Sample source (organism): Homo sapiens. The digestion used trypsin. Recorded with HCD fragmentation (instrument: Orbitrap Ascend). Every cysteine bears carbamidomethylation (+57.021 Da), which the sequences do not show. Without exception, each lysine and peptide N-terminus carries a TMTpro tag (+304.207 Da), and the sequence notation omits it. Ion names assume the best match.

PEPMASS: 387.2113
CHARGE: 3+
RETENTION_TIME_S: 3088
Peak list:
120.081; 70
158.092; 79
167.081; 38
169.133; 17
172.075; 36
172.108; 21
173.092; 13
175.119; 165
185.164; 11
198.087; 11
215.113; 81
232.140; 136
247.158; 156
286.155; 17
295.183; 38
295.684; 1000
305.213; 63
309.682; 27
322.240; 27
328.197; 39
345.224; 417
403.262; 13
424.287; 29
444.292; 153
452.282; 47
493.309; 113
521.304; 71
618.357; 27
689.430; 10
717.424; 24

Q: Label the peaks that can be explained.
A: 120.081 = Imm-F, 158.092 = y(1)-NH3, 175.119 = y(1), 215.113 = y(2)-NH3, 232.140 = y(2), 305.213 = cleaved tag, 328.197 = y(3)-NH3, 345.224 = y(3), 424.287 = a(1), 444.292 = y(4), 452.282 = b(1), 521.304 = b(2)-H3PO4, 618.357 = b(3)-H3PO4, 717.424 = b(4)-H3PO4

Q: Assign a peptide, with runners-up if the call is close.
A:
#1 FS[Phospho]PVLGR - 0.99

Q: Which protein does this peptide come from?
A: Aladin (AAAS, Q9NRG9), residues 494 to 500.